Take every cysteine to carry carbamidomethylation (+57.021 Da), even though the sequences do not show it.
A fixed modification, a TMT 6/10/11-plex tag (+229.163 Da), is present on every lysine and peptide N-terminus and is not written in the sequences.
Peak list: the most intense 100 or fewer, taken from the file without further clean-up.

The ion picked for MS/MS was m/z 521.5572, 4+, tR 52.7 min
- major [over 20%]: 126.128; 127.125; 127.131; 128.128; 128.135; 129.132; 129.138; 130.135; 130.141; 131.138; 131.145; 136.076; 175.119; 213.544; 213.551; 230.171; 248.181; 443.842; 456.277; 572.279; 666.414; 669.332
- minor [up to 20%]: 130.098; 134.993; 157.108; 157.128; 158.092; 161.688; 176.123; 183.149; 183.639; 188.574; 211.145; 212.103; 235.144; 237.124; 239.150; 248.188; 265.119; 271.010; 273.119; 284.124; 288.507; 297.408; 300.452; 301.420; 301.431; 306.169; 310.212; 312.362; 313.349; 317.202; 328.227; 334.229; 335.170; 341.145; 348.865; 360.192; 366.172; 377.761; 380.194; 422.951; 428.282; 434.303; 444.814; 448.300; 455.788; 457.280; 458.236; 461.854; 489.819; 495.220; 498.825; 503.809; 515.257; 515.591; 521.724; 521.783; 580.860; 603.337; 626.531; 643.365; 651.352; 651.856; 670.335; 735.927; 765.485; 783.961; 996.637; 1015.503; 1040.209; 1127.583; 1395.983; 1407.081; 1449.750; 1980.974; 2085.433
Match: SRPLVLTYVRPGGPADR (secure, 99%)
Mods: only the fixed ones | Monoisotopic mass: 2082.1901 Da | Precursor error: +4.6 ppm | Bond coverage: 9 of 16 | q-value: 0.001 | Species: Mus musculus | Residues the ladder does not order: R2-V5, Y8-R10, P14-D16
Explained peaks: 175.119 [y1]; 458.236 [y4]; 515.257 [y5]; 572.279 [y6]; 669.332 [y7]; 335.170 [y7²⁺]; 651.352 [y12²⁺]; 317.202 [b1]; 448.300 [b6²⁺]; 996.637 [b7]; 498.825 [b7²⁺]; 157.108 [y1-H2O]; 158.092 [y1-NH3]; 273.119 [y2-NH3]; 456.277 [b2-NH3]; 666.414 [b4-NH3]; 765.485 [b5-NH3]; 489.819 [b7-H2O²⁺]; 183.149 [int PL-CO]; 211.145 [int PL]; 212.103 [int PGG]; 237.124 [int TY-CO]; 265.119 [int TY]; 284.124 [int PAD]; 310.212 [int PLV]; 341.145 [int GPAD]; 380.194 [int PGGPA]; 495.220 [int PGGPAD]; 136.076 [immonium Y]; 230.171 [cleaved tag]; 126.128 [tag reporter]; 127.125 [tag reporter]; 127.131 [tag reporter]; 128.128 [tag reporter]; 128.135 [tag reporter]; 129.132 [tag reporter]; 129.138 [tag reporter]; 130.135 [tag reporter]; 130.141 [tag reporter]; 131.138 [tag reporter]; 131.145 [tag reporter]; 176.123 [y1+i]; 457.280 [b2-NH3+i]; 651.856 [y12²⁺+i]; 670.335 [y7+i]

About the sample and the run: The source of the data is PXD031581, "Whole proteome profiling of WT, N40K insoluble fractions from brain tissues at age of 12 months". The sample was prepared from Mus musculus. Conditions of this sample: run type: fraction series; material: hippocampus; time: 12 months of age; extract: RIPA-insoluble fraction (8 M urea, 2% SDS); tmt mix: wild type and N40K transgenic; fraction: 15. Enzyme used for proteolysis: trypsin. Fragmentation by HCD; spectra measured on Q Exactive HF.